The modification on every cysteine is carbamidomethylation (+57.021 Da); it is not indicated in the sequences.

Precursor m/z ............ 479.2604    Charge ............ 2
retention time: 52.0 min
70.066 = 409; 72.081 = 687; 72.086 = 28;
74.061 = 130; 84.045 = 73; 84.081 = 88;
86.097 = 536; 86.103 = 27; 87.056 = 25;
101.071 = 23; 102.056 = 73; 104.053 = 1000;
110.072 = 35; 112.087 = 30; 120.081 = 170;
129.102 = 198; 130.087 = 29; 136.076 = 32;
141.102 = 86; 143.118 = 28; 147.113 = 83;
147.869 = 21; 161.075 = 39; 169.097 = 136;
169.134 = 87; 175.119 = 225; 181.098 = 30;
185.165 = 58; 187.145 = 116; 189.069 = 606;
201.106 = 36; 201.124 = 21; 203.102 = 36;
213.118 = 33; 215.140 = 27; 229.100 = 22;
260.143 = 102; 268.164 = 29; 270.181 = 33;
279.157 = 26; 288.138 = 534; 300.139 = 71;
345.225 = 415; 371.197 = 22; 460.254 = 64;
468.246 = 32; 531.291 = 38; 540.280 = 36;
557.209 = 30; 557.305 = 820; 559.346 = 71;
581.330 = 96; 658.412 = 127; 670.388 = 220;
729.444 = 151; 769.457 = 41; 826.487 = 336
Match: MGVLPDGIR
Conf.: fairly high
Formula: C41H72N12O12S
Monoisotopic mass: 956.5113 Da
Precursor error: -5.3 ppm
Matched intensity: 68%
Bonds covered: 6 of 8
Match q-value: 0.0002
Assignments: 70.07 P immonium, 72.08 V immonium, 86.10 L/I immonium, 104.05 M immonium, 112.09 R-NH3 immonium, 161.08 a2, 175.12 y1, 189.07 b2, 260.14 a3, 270.18 internal-GVL, 279.16 y5++, 288.14 b3, 345.23 y3, 460.25 y4, 540.28 y5-NH3, 557.31 y5, 670.39 y6, 769.46 y7

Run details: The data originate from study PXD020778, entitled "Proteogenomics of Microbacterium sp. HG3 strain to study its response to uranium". The sample derives from Microbacterium sp. The sample: strain: HG3. The enzyme used for digestion was trypsin. Tandem mass spectra were obtained on Q Exactive HF.